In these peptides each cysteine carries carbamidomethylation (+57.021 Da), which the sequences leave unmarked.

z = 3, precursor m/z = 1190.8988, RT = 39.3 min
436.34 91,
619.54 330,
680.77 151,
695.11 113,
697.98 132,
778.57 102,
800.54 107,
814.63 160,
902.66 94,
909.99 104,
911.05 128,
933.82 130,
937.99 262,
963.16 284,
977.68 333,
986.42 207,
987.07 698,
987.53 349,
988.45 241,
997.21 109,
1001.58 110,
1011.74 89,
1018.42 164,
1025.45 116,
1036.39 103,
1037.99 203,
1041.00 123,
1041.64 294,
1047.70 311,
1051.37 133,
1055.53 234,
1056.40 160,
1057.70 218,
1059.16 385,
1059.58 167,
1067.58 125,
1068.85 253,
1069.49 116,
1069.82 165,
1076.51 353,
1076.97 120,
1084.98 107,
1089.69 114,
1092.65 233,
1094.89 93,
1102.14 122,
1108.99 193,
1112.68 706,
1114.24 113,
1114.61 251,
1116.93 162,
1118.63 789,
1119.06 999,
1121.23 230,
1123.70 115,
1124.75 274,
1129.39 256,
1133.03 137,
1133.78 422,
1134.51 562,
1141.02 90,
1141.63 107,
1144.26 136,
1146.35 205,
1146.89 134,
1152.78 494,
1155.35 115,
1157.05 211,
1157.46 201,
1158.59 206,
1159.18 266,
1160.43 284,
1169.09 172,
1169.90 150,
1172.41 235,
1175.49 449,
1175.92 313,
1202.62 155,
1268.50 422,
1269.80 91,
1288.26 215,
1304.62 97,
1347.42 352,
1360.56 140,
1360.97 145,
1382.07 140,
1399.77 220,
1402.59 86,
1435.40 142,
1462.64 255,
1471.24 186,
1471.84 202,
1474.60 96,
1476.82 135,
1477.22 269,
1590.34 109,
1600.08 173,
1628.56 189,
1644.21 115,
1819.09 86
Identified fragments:
| m/z | ion |
|---|---|
| 619.54 | y5 |
| 902.66 | y8 +PGE |
| 1175.49 | y11 +ESG |
| 1360.97 | y13 +KG |
| 937.99 | y19^2+ |
| 1268.50 | y25^2+ |
| 1347.42 | y27^2+ +SA |
| 1471.24 | y29^2+ +FT |
| 1628.56 | y33^2+ |
| 1118.63 | y34^3+ +P |
| 1133.78 | b12 |
| 800.54 | b16^2+ |
| 1476.82 | b31^2+ |
| 1462.64 | b15 or y29-H2O^2+ |
| 1600.08 | y32^2+ or b16 |
Best match: MSPGGSIFTSAPNQSHPPGSASDKGESGPGEPPHLR, highly likely, 90%
Mods: none; Chemical formula: C151H232N46O53S; Error: +4.3 ppm; Bond coverage: 12 of 35

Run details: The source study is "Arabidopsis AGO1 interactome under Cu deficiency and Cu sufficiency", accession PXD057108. Species sampled: Arabidopsis thaliana. The study searches for proteins interacting with ARGONAUTE 1 (AGO1) in Arabidopsis seedlings grown under copper deficiency or copper sufficiency. Twin-Strep-tagged AGO1 complexes from independent transgenic lines were affinity purified and identified by tandem MS, with a TST-GFP line as a control for nonspecific binding. Conditions of this sample: strain: Col-0; material: seedlings; time: 12 days growth; extract: Strep-Tactin affinity purification of TST-AGO1 complexes. The digesting enzyme was trypsin. Data were collected with CID fragmentation on Orbitrap Fusion. MS2 resolution: low (0.5 m/z tolerance).